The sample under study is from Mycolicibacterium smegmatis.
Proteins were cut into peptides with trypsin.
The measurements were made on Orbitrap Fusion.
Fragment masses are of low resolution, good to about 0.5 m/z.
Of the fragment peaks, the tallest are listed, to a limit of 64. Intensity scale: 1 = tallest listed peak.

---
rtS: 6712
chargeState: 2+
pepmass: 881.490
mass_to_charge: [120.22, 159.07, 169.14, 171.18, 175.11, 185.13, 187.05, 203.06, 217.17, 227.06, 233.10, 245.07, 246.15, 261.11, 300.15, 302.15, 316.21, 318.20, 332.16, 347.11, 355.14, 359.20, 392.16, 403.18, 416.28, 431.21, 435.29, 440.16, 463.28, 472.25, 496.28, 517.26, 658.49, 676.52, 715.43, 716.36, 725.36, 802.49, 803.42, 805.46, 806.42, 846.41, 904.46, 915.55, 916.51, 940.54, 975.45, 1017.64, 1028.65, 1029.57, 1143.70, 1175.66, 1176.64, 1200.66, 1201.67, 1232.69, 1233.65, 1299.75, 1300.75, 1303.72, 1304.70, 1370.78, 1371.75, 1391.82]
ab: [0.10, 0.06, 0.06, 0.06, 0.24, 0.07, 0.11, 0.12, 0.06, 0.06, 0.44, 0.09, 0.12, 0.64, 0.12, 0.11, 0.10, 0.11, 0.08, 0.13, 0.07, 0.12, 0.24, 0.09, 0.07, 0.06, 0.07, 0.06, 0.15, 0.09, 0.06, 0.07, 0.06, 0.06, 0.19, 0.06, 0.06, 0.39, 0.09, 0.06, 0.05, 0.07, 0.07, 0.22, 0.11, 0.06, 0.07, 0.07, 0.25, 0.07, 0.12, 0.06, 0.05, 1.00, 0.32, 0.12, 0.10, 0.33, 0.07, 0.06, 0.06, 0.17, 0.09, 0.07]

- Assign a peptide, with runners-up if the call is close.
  {"FLMAVGDLLSGWLLAR": "99%"}

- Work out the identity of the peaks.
  159.07 is imm W, 175.11 is y1+, 233.10 is a2+, 246.15 is y2+, 261.11 is b2+, 359.20 is y3+, 392.16 is b3+, 435.29 is a4+, 463.28 is b4+, 472.25 is y4+, 658.49 is y5+, 715.43 is y6+, 802.49 is y7+, 803.42 is y7+ M+1, 915.55 is y8+, 916.51 is y8+ M+1, 1028.65 is y9+, 1143.70 is y10+, 1200.66 is y11+, 1201.67 is y11+ M+1, 1299.75 is y12+, 1300.75 is y12+ M+1, 1370.78 is y13+, 1371.75 is y13+ M+1

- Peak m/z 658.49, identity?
  For m/z 658.49, the assignment is y5+: the last 5 residues (WLLAR), charge 1+.

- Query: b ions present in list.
  b2, b3 and b4.